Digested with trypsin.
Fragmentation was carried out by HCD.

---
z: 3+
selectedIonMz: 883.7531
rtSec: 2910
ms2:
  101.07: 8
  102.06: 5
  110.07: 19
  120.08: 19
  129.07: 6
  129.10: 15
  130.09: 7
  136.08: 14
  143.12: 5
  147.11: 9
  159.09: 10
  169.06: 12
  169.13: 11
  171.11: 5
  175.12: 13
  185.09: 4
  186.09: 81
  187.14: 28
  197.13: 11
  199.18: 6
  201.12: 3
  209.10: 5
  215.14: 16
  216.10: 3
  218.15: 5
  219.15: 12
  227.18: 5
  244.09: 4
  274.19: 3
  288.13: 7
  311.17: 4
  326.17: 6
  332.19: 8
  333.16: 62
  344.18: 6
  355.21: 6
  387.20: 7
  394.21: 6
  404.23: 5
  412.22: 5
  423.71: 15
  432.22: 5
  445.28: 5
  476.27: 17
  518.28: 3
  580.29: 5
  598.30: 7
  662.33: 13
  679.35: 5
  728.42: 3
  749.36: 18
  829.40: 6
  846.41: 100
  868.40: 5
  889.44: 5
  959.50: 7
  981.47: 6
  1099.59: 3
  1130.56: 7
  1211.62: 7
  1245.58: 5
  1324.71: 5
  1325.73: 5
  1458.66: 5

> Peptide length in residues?
Peptide length = 25 residues.

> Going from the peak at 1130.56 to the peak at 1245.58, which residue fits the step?
Here the gap is 115.02, a match for aspartate (D) with its residue mass of 115.03.

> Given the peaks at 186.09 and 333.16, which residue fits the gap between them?
The distance between the peaks is 147.07, which fits the residue mass of phenylalanine (F), 147.07.

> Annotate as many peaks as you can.
175.12 = y1+ +R; 274.19 = y2+ +V; 476.27 = y4+ +AM; 662.33 = y6+ +GE; 749.36 = y7+ +S; 846.41 = y8+ +P; 423.71 = y8++; 959.50 = y9+ +L; 1130.56 = y11+ +GN; 1245.58 = y12+ +D; 186.09 = b2+ +GQ; 333.16 = b3+ +F; 432.22 = b4+ +V; 829.40 = y8-NH3+; 169.06 = b2-NH3+; 404.23 = a4+; 169.13 = internal VP-CO; 185.09 = internal PS; 197.13 = internal VP; 216.10 = internal GGT; 288.13 = internal TW; 311.17 = internal PVGG; 387.20 = internal TWV; 412.22 = internal NLPS; 598.30 = internal PVGGTW; 101.07 = imm(Q); 102.06 = imm(E); 120.08 = imm(F); 159.09 = imm(W)

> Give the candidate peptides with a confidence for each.
GQFVPVGGTWVEM(+15.99)DGNLPSGEAMVR [99%]

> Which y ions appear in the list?
y1, y2, y4, y6, y7, y8, y9, y11 and y12.

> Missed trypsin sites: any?
Zero.